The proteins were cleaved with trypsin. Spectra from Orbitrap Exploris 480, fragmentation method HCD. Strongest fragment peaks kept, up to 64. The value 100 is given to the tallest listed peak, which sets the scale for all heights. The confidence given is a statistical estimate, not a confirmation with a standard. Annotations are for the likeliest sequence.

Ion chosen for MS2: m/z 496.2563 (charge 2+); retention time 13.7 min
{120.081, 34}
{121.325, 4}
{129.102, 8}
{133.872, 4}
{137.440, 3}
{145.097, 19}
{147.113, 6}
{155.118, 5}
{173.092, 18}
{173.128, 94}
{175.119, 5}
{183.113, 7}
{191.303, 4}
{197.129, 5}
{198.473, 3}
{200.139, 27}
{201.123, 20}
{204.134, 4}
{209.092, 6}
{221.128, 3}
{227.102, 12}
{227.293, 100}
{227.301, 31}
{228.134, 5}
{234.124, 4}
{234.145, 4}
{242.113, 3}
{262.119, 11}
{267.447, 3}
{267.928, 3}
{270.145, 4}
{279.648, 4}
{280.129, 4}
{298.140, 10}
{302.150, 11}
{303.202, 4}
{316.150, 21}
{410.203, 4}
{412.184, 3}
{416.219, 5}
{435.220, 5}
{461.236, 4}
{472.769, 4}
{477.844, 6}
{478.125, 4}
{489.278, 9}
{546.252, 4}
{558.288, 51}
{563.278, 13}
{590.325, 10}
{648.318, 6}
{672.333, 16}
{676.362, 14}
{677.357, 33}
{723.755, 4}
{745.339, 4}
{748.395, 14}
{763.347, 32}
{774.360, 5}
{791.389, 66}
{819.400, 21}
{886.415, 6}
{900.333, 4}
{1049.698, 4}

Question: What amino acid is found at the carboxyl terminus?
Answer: That is lysine (K).

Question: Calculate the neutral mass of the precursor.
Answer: By the relation M = (m/z − 1.00728) × 2, M is 990.498 Da.

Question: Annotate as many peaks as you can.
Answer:
| m/z | ion |
|---|---|
| 173.13 | a2 |
| 791.39 | y7 |
| 316.15 | b3 |
| 201.12 | b2 |
| 676.36 | y6 |
| 563.28 | y5 |
| 298.14 | b3-H2O |
| 129.10 | y1-H2O |
| 183.11 | b2-H2O |
| 147.11 | y1 |
| 435.22 | y4 |
| 774.36 | y7-NH3 |
| 234.15 | y2 |
| 546.25 | y5-NH3 |

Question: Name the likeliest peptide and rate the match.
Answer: {"SLDLQNSSK": "99%"}